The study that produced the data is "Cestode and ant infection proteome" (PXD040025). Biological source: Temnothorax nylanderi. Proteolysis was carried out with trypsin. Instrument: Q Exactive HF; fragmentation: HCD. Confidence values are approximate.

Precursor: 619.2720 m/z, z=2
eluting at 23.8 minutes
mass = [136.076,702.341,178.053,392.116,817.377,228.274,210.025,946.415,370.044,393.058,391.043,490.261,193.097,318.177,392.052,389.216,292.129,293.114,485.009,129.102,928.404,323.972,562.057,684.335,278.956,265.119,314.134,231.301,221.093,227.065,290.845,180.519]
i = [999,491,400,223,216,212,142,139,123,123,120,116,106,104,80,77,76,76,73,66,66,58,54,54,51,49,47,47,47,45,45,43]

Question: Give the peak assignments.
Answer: 318.177: y3 +GNK, 389.216: y4 +A, 490.261: y5 +T, 702.341: y7 +PD, 817.377: y8 +D, 946.415: y9 +E, 292.129: b3 +AGY, 129.102: y1-H2O, 684.335: y7-H2O, 928.404: y9-H2O, 193.097: internal-GY-CO, 221.093: internal-GY, 265.119: internal-YE-CO, 293.114: internal-YE, 314.134: internal-PDT, 136.076: imm. Y

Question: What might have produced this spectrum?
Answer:
* AGYEDPDTAGNK | 99%

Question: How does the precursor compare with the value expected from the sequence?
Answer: The expected m/z is 619.2702, making the error +2.9 ppm.

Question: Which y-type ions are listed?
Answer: y3, y4, y5, y7, y8 and y9.